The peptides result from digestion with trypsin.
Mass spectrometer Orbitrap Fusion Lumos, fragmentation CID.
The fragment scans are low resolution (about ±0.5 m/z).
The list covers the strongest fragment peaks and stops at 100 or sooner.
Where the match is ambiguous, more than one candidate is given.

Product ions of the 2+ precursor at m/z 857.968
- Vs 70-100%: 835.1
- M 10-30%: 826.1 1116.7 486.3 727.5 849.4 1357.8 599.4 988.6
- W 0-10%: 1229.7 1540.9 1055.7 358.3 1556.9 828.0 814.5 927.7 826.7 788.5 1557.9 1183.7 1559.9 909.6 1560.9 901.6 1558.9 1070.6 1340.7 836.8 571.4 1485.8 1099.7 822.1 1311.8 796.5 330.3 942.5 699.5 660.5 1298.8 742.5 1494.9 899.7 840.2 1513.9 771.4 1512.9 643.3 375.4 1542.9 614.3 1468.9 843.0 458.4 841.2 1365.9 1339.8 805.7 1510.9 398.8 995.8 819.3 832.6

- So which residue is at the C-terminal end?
  R, that is, arginine.

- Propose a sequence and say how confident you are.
  * (+229.16)-QQIQSIQQS(+27.99)IER [0.85]

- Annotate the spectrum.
  330.3 = a(1); 358.3 = b(1); 458.4 = a(2); 486.3 = b(2); 571.4 = a(3); 599.4 = b(3); 699.5 = a(4); 727.5 = b(4); 788.5 = y(6); 796.5 = b(5)-H2O; 814.5 = b(5); 901.6 = y(7); 909.6 = b(6)-H2O; 927.7 = b(6); 988.6 = y(8); 1055.7 = b(7); 1099.7 = y(9)-NH3; 1116.7 = y(9); 1183.7 = b(8); 1229.7 = y(10); 1298.8 = b(9); 1340.7 = y(11)-NH3; 1357.8 = y(11); 1540.9 = b(11)

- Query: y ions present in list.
  y6, y7, y8, y9, y10 and y11.

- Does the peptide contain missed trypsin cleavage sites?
  Zero.

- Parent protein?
  NHP2-like protein 1 (SNU13, P55769), residues 114 to 125.

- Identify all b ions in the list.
  b1, b2, b3, b4, b5, b6, b7, b8, b9 and b11.